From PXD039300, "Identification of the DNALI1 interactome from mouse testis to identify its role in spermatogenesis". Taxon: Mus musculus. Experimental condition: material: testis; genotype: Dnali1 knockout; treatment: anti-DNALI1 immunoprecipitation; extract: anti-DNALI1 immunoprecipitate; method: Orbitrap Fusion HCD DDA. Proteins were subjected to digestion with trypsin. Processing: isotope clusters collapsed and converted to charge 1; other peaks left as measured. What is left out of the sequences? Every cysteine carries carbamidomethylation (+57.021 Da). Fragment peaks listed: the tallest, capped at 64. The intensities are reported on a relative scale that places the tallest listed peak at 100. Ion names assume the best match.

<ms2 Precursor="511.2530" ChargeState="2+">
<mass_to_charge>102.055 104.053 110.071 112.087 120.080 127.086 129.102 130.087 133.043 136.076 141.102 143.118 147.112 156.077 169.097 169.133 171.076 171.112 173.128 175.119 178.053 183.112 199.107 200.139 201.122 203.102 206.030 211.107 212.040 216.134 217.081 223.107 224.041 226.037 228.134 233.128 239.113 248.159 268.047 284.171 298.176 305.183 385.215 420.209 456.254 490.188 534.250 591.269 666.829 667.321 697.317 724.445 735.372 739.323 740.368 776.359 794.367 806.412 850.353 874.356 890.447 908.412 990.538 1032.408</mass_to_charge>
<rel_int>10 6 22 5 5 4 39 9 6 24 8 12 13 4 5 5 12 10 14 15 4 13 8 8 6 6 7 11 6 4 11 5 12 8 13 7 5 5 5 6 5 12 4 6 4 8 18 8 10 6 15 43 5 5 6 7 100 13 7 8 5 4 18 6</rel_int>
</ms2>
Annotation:
129.10,y1-H2O
130.09,y1-NH3
136.08,immonium Y
147.11,y1
200.14,a2
211.11,b2-NH3
228.13,b2
248.16,y2
305.18,y3
420.21,y4
534.25,y5
697.32,y6
776.36,y7-H2O
794.37,y7
908.41,y8
Best match: INPYNDGTK - 99%
Modified residues: none; Molecular formula: C44H68N12O16; Theoretical neutral mass: 1020.4876 Da; Precursor error: +3.7 ppm; Cleavages seen: 8 of 8; Neutral mass: 1020.491 Da; Peptide ends: one end was not made by the enzyme